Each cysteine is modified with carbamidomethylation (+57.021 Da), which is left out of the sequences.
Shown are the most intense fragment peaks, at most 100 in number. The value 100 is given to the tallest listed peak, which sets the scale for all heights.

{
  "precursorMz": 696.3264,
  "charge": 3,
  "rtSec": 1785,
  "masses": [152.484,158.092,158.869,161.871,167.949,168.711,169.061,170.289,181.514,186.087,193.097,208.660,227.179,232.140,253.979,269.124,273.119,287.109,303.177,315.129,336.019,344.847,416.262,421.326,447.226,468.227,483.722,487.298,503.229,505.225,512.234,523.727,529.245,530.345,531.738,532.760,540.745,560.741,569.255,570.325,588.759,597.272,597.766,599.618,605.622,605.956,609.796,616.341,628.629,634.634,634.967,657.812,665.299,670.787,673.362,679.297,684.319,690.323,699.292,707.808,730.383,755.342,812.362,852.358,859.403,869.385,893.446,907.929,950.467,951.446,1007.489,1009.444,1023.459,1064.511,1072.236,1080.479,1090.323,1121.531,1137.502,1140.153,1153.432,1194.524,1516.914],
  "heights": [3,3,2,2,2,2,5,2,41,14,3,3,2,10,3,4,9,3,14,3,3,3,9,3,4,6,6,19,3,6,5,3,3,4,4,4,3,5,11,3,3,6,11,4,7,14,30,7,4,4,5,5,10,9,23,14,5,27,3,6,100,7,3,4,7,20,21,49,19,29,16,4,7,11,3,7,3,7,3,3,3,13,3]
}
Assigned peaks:
- 232.14: y2 +GR
- 303.18: y3 +A
- 416.26: y4 +L
- 487.30: y5 +A
- 616.34: y6 +E
- 673.36: y7 +G
- 730.38: y8 +G
- 893.45: y9 +Y
- 447.23: y9^2
- 950.47: y10 +G
- 1007.49: y11 +G
- 1064.51: y12 +G
- 532.76: y12^2
- 1121.53: y13 +G
- 609.80: y14^2 +P
- 859.40: y20^2
- 907.93: y21^2 +P
- 605.62: y21^3
- 951.45: y22^2 +S
- 634.63: y22^3
- 186.09: b2 +AN
- 273.12: b3 +S
- 755.34: b8
- 812.36: b9 +G
- 869.39: b10 +G
- 483.72: b11^2 +P
- 1023.46: b12 +G
- 512.23: b12^2
- 1080.48: b13 +G
- 540.75: b13^2
- 1137.50: b14 +G
- 569.26: b14^2
- 1194.52: b15 +G
- 597.77: b15^2
- 679.30: b16^2 +Y
- 707.81: b17^2 +G
- 657.81: y16-18^2
- 169.06: b2-17
- 852.36: b10-17
- 503.23: b12-18^2
- 531.74: b13-18^2
- 560.74: b14-17^2
- 588.76: b15-18^2
- 670.79: b16-17^2
- 699.29: b17-17^2
- 158.09: a2
- 690.32: precursor-18^3
- 269.12: internal GGPG
- 315.13: internal GGEA
- 605.96: y21^3 isotope
- 634.97: y22^3 isotope
Candidates, best first:
1. ANSPGRGDGGPGGGGYGGEALAGR [99%]
Modified residues: none | Molecular formula: C84H131N31O32 | Calculated monoisotopic mass: 2085.9576 Da | Precursor error: -0.1 ppm | Cleavages seen: 18 of 23 | Source protein: Uncharacterized protein (CHLRE_01g025600v5, A0A2K3E6D0) | Protein's organism: Chlamydomonas reinhardtii | Residues the ladder does not order: A1-N2, G5-D8, G23-R24

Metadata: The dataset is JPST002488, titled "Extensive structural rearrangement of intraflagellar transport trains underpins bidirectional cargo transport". The sample was prepared from Chlamydomonas reinhardtii. Conditions of this sample: strain: CC-4422 (dhc1b-3, mt+); genotype: dhc1b-3 temperature-sensitive dynein-2 heavy chain mutant; material: cilia; treatment: 34 °C for 10 hours, in situ DSSO cross-linking; medium: Tris-acetate-phosphate (TAP); extract: DSSO cross-linked peptides, size exclusion chromatography fraction; fraction: SEC B12. The protein sample was treated with trypsin for digestion. Instrument: Orbitrap Eclipse.